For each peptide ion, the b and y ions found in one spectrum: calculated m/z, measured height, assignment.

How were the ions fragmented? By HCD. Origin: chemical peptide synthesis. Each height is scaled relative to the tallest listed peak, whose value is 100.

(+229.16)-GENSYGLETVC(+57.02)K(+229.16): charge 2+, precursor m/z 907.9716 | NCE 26
287.192 (15) [b1]  376.276 (100) [y1]  416.234 (51) [b2]  530.277 (41) [b3]  536.306 (86) [y2]
617.309 (39) [b4]  635.375 (35) [y3]  736.422 (87) [y4]  780.373 (63) [b5]  837.394 (30) [b6]
865.465 (60) [y5]  950.478 (48) [b7]  978.549 (19) [y6]  1035.571 (88) [y7]  1079.521 (75) [b8]
1180.568 (37) [b9]  1279.637 (61) [b10]  1285.666 (21) [y9]  1399.709 (40) [y10]  1439.667 (35) [b11]

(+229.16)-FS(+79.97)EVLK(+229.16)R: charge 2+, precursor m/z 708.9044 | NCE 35
175.119 (100) [y1]  372.768 (12) [y4++]  377.239 (81) [b1]  437.290 (19) [y5++]  532.377 (27) [y2]
544.237 (11) [b2]  621.849 (22) [b6++]  645.461 (35) [y3]  744.529 (43) [y4]  772.348 (11) [b4]
873.572 (55) [y5]  885.432 (9) [b5]

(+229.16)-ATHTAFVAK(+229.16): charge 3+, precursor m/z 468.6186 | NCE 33
270.161 (23) [b3++]  320.684 (51) [b4++]  356.203 (42) [b5++]  376.276 (67) [y1]  402.255 (10) [b2]
429.737 (22) [b6++]  447.313 (100) [y2]  539.314 (21) [b3]  546.381 (50) [y3]  693.450 (36) [y4]
711.399 (8) [b5]  764.487 (16) [y5]

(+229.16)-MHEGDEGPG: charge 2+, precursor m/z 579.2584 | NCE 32
173.092 (100) [y2]  230.114 (46) [y3]  342.670 (9) [b4++]  361.211 (8) [b1]  400.184 (68) [b5++]
464.705 (35) [b6++]  493.216 (59) [b7++]  498.270 (20) [b2]  541.742 (17) [b8++]  627.312 (11) [b3]
684.334 (7) [b4]  799.361 (43) [b5]  928.403 (41) [b6]  985.425 (63) [b7]

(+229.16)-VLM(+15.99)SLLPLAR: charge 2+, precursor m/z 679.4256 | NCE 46
175.119 (100) [y1]  246.156 (12) [y2]  285.192 (2) [y5++]  329.239 (89) [b1]  359.240 (3) [y3]
442.323 (41) [b2]  456.293 (43) [y4]  569.377 (12) [y5]  589.358 (9) [b3]  676.390 (17) [b4]
682.461 (28) [y6]  769.493 (25) [y7]  789.474 (9) [b5]  902.558 (4) [b6]

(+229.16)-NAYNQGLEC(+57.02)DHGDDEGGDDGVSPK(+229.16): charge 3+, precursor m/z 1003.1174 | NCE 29
344.213 (20) [b1]  376.276 (20) [y1]  415.250 (13) [b2]  473.328 (100) [y2]  560.361 (53) [y3]
578.314 (13) [b3]  659.429 (7) [y4]  692.357 (20) [b4]  716.450 (60) [y5]  766.344 (27) [b11++]
794.854 (13) [b12++]  807.366 (27) [y14++]  820.415 (20) [b5]  831.477 (33) [y6]  852.368 (33) [b13++]
864.879 (7) [y15++]  877.437 (20) [b6]  909.881 (47) [b14++]  944.894 (13) [y16++]  946.504 (7) [y7]
974.402 (27) [b15++]  990.521 (27) [b7]  1060.547 (33) [y9]  1088.937 (27) [b18++]  1094.469 (7) [y19++]
1119.563 (27) [b8]  1146.451 (40) [b19++]  1174.962 (13) [b20++]  1189.590 (27) [y10]  1268.012 (13) [b22++]
1279.594 (7) [b9]  1304.617 (20) [y11]  1394.621 (33) [b10]  1419.644 (13) [y12]  1476.665 (33) [y13]
1531.680 (7) [b11]

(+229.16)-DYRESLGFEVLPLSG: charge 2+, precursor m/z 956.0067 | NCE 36
163.071 (3) [y2]  276.155 (4) [y3]  345.197 (6) [b1]  373.208 (19) [y4]  486.292 (2) [y5]
508.260 (1) [b2]  525.775 (3) [b7++]  599.309 (9) [b8++]  663.830 (100) [b9++]  713.364 (50) [b10++]
769.906 (29) [b11++]  818.433 (6) [b12++]  874.975 (2) [b13++]  918.493 (1) [y9]  1197.610 (2) [b8]
1326.653 (18) [b9]  1425.721 (9) [b10]  1538.805 (6) [b11]

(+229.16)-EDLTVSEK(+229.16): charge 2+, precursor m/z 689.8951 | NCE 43
359.213 (30) [b1]  376.276 (40) [y1]  474.240 (100) [b2]  505.318 (12) [y2]  587.324 (24) [b3]
592.350 (29) [y3]  688.371 (30) [b4]  691.419 (11) [y4]  787.440 (9) [b5]  792.466 (8) [y5]
874.472 (5) [b6]  905.551 (7) [y6]  1003.515 (3) [b7]  1020.577 (3) [y7]

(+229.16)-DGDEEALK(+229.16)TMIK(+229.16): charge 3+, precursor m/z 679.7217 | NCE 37
345.197 (45) [b1]  376.276 (100) [y1]  489.360 (33) [y2]  517.246 (76) [b3]  539.857 (30) [y5++]
596.399 (21) [y6++]  620.400 (34) [y3]  631.917 (45) [y7++]  646.288 (25) [b4]  658.859 (48) [b8++]
696.438 (19) [y8++]  709.382 (27) [b9++]  721.448 (52) [y4]  760.960 (54) [y9++]  774.903 (46) [b10++]
775.331 (35) [b5]  831.445 (30) [b11++]  846.368 (36) [b6]  846.984 (51) [y11++]  959.452 (24) [b7]
1078.706 (7) [y5]

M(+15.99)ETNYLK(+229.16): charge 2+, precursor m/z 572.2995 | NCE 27
277.085 (67) [b2]  376.276 (90) [y1]  378.133 (24) [b3]  434.260 (2) [y5++]  489.360 (100) [y2]
492.176 (15) [b4]  652.423 (49) [y3]  655.239 (27) [b5]  766.466 (46) [y4]  768.323 (6) [b6]
867.514 (47) [y5]  996.556 (4) [y6]